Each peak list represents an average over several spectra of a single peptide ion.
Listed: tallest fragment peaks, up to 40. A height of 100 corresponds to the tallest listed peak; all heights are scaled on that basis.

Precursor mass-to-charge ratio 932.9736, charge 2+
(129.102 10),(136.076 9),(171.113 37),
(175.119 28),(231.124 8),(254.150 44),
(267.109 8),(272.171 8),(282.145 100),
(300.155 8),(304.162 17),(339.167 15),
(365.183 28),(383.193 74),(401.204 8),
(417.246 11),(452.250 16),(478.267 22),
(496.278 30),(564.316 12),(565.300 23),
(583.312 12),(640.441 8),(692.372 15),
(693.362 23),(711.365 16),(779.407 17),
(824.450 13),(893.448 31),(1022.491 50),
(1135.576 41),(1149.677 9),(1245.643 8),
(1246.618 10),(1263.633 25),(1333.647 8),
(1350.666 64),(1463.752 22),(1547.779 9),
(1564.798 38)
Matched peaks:
m/z 175.119: y1
m/z 304.162: y2
m/z 417.246: y3
m/z 564.316: y4
m/z 692.372: y6
m/z 779.407: y7
m/z 893.448: y8
m/z 1022.491: y9
m/z 1135.576: y10
m/z 1263.633: y11
m/z 1350.666: y12
m/z 1463.752: y13
m/z 1564.798: y14
m/z 1246.618: y11-17
m/z 1333.647: y12-17
m/z 1547.779: y14-17
Peptide matches:
1. (+71.04)-TQTLSQLENSGAFIER, probability 99%
Calculated mass: 1863.9327 Da; Explained intensity: 43%; Source protein: Glycine dehydrogenase (decarboxylating) (gcvP, P33195)

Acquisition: Sample: Escherichia coli. These are HCD spectra.